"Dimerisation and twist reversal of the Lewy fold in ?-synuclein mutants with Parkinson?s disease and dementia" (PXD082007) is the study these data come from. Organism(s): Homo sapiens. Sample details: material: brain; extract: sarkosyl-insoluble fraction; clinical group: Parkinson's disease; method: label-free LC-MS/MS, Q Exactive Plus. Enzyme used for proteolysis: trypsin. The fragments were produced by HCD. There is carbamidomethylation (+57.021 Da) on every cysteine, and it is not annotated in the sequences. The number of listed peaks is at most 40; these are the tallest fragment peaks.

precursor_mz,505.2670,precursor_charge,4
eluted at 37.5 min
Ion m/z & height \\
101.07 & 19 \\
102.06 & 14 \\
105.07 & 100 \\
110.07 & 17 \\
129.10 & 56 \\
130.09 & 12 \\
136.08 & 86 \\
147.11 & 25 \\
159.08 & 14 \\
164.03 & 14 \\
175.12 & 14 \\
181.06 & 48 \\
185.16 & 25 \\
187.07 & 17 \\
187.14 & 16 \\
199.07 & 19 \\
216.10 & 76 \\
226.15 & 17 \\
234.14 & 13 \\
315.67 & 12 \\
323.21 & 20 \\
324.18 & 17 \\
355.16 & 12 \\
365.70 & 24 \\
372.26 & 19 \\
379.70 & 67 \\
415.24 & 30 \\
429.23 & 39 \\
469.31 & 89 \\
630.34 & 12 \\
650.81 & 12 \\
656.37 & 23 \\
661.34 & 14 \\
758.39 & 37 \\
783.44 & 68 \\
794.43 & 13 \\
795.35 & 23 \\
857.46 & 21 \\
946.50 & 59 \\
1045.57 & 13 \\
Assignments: y1 147.11; y3 372.26; y4 469.31; y7 783.44; y8 946.50; y9 1045.57; b2 216.10; y1-H2O 129.10; y1-NH3 130.09; b2-NH3 199.07; internal-PPK 323.21; internal-EQP 355.16; imm(Q) 101.07; imm(E) 102.06; imm(H) 110.07; imm(Y) 136.08
Suggested sequence: SQPPVAHAGQVYGEQPPKK - probable
Calculated monoisotopic mass: 2017.0381 Da; Error: +0.4 ppm; Matched intensity: 49%; Backbone bonds with an ion: 7 of 18; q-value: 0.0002; Protein match: Caskin-1 (CASKIN1, Q8WXD9); Residues: 446-464; Taxon: Homo sapiens; Measured neutral mass: 2017.039 Da; Order not shown by the fragments: S1-Q2, P3-Q10, G13-Q15, P17-K18